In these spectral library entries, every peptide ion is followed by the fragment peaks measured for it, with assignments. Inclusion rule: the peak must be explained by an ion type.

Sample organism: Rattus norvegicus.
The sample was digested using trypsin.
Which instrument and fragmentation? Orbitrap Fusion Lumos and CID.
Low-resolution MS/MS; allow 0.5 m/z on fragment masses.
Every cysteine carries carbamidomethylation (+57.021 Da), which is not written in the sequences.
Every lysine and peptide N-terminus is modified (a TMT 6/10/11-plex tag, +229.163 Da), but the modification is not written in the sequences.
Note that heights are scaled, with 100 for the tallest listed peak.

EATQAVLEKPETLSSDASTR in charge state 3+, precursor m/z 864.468
359.18	6	b1
430.25	4	b2
434.21	33	y4
435.15	4	y4 iso1
659.30	10	b4
715.07	70	b9++
730.32	18	b5
731.34	4	b5 iso1
761.09	39	y12++
812.39	4	b6-NH3
825.59	12	y13++
828.18	21	b11++
836.42	4	y8
882.16	7	y14++
931.68	9	y15++
935.16	7	b13++
937.43	13	y9
942.49	10	b7
943.56	6	b7 iso1
967.25	12	y16++
1070.78	12	b16-H2O++
1071.56	22	b8
1072.59	10	b8 iso1
1079.80	100	b16++
1081.70	15	y18++
1114.98	4	b17++
1117.26	16	y19++
1163.53	43	y11
1164.54	22	y11 iso1
1200.14	6	b19-H2O++
1428.84	4	b9
P(correct): 99%